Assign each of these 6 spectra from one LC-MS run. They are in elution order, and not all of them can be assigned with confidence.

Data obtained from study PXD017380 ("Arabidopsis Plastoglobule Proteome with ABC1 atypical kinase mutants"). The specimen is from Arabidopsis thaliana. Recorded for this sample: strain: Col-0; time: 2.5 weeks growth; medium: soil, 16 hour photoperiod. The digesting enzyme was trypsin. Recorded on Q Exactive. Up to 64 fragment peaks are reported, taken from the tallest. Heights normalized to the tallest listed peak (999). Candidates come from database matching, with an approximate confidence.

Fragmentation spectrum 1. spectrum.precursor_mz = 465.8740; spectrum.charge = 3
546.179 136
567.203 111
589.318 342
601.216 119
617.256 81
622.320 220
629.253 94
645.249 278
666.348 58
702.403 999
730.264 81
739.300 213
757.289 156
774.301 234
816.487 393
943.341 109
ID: YAGTEVEFNDVK with an aluminium ion in place of three protons (+23.958 Da); the site is not settled, 0.40
Peaks accounted for: 546.179 b5, 622.320 y5, 645.249 b6, 774.301 b7

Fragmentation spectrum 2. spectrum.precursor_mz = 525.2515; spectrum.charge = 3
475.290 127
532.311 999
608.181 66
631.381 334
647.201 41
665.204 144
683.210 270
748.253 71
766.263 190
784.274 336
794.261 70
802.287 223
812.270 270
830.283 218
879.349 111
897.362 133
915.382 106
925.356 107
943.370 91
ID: EEDIDGFLVGGASLK + an aluminium ion in place of three protons (+23.958 Da) (site open), 0.40
Peaks accounted for: 475.290 y5, 532.311 y6, 608.181 b5-H2O, 631.381 y7, 665.204 b6-H2O, 683.210 b6, 802.287 a7, 812.270 b7-H2O, 830.283 b7, 925.356 b8-H2O, 943.370 b8

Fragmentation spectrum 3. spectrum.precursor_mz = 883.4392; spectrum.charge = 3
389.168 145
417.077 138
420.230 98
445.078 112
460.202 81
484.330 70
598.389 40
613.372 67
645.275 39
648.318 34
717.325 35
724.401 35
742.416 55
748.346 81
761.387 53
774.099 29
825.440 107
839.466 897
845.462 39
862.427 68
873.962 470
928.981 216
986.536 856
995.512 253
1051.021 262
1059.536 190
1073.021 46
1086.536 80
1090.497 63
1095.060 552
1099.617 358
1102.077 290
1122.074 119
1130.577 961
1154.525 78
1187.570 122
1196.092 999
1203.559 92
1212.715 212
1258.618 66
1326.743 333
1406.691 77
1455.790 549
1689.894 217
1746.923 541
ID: AWMAAQDQPHENLIFPEEVLPRG, 0.90
Explained intensity: 50%; Source protein: Photosystem II D2 protein (psbD, P56761); Protein positions: 328-350; Termini: one end was not made by the enzyme
Peaks accounted for: 389.168 b3, 460.202 b4, 825.440 y14++, 873.962 y15++, 928.981 y16-H2O++, 995.512 y17++, 1051.021 y18-NH3++, 1059.536 y18++, 1086.536 y19-NH3++, 1095.060 y19++, 1122.074 y20-NH3++, 1130.577 y20++, 1187.570 y21-NH3++, 1196.092 y21++, 1746.923 y15

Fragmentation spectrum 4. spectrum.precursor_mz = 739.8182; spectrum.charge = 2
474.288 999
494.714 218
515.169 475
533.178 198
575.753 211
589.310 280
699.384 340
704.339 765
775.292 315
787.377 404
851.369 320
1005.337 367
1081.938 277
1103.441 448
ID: DLFDIM[+15.9949]DDWLR, carrying an aluminium ion in place of three protons (+23.958 Da) at an undetermined site, 0.90
Source protein: Photosystem II D2 protein (psbD, P56761); Protein positions: 14-24
Peaks accounted for: 474.288 y3, 515.169 b4, 589.310 y4, 704.339 y5, 775.292 b6, 787.377 y6-CH4SO, 851.369 y6, 1005.337 b8, 1103.441 y8

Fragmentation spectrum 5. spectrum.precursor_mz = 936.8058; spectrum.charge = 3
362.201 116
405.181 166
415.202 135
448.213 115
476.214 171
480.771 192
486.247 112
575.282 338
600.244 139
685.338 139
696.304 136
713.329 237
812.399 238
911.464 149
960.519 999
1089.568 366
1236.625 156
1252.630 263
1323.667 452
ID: AFADAVPSWDNIVVAYEPVW[+31.9898]AIGTGK, 0.35
Peaks accounted for: 362.201 y4, 405.181 b4, 415.202 int(PVW[+31.9898]), 476.214 b5, 480.771 y9++, 575.282 b6, 600.244 int(PSWDN), 713.329 int(PSWDNI), 960.519 y9, 1089.568 y10, 1252.630 y11, 1323.667 y12

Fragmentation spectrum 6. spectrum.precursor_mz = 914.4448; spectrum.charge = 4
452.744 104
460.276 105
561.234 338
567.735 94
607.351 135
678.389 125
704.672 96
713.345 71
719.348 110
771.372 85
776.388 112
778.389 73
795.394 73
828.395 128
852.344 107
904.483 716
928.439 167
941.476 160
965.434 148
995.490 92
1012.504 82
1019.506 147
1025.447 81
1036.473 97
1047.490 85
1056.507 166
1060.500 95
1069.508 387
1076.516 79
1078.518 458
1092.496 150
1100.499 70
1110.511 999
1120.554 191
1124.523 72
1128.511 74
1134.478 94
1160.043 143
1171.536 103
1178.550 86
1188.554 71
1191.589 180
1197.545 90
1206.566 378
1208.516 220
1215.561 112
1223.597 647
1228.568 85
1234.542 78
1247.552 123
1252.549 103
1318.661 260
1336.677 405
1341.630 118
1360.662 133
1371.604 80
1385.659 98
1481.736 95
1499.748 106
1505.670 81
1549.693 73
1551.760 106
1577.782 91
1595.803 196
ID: no confident match